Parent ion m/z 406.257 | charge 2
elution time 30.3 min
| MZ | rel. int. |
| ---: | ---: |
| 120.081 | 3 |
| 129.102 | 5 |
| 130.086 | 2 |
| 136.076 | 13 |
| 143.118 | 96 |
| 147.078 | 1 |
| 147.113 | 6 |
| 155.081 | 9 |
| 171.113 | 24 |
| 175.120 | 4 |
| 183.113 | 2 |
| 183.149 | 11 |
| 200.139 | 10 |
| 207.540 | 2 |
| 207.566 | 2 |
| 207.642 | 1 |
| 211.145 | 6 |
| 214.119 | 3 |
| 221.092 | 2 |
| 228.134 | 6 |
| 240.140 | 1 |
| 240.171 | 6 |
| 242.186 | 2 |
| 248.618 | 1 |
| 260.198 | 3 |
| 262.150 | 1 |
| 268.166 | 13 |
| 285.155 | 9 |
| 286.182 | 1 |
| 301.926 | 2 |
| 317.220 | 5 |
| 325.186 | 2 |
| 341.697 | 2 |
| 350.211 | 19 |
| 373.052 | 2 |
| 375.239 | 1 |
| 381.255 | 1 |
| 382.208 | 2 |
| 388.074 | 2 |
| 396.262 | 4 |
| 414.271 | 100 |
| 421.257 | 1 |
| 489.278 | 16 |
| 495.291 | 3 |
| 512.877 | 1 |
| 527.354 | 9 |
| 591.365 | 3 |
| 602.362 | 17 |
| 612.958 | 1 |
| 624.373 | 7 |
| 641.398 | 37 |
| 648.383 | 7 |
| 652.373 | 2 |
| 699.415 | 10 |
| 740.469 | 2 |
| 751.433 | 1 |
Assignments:
147.113,y1 +K
260.198,y2 +I
317.220,y3 +G
414.271,y4 +P
207.642,y4 2+
527.354,y5 +I
641.398,y6 +N
740.469,y7 +V
171.113,b2 +AV
285.155,b3 +N
495.291,b5 +IP
129.102,y1-H2O
130.086,y1-NH3
242.186,y2-H2O
396.262,y4-H2O
624.373,y6-NH3
648.383,b7-NH3
143.118,a2
155.081,int. PG
183.149,int. IP-CO
200.139,int. NI-CO
211.145,int. IP
214.119,int. VN
228.134,int. NI
268.166,int. IPG
325.186,int. NIP
382.208,int. NIPG
Proposed peptide: AVNIPGIK (uncertain, 50%) / AVNIPGLK (uncertain, 50%)

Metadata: enzyme=trypsin. Precursors were fragmented using HCD; instrument: Q Exactive.